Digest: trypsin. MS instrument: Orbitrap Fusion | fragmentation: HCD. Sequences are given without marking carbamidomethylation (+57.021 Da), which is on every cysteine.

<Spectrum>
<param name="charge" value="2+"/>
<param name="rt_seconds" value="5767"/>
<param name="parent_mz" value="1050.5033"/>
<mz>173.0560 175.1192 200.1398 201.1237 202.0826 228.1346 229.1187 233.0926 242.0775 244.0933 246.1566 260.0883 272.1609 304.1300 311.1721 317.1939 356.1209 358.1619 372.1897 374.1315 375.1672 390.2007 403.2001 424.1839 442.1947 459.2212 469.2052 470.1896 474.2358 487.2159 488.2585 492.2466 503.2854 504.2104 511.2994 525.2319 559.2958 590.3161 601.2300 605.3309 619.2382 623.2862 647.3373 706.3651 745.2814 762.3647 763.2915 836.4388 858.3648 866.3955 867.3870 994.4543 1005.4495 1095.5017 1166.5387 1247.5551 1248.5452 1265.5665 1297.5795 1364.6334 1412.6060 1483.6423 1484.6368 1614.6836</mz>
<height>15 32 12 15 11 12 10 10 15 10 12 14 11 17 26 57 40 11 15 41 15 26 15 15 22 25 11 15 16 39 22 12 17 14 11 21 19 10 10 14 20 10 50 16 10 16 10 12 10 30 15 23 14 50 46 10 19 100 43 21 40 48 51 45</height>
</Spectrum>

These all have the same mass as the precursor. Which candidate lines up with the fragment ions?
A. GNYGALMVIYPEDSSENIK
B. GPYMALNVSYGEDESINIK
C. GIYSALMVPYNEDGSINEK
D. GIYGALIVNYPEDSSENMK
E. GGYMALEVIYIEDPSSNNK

The peptide is GIYSALMVPYNEDGSINEK (C). Matched b and y ions per candidate: 2 for A, 0 for B, 10 for C, 1 for D and 1 for E.

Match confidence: 99%
Fragment ions:
1265.57  y11
647.34  y6
390.20  y3
1364.63  y12
619.24  internal PYNED
1248.55  y11-NH3
503.29  y4
474.24  b5-H2O
762.36  y7
375.17  internal PYN
242.08  internal DGS-H2O
372.19  y3-H2O
403.20  b4-H2O
504.21  internal PYNE
605.33  b6
1005.45  y9
260.09  internal DGS
492.25  b5
272.16  internal SAL
1247.56  y11-H2O
590.32  y5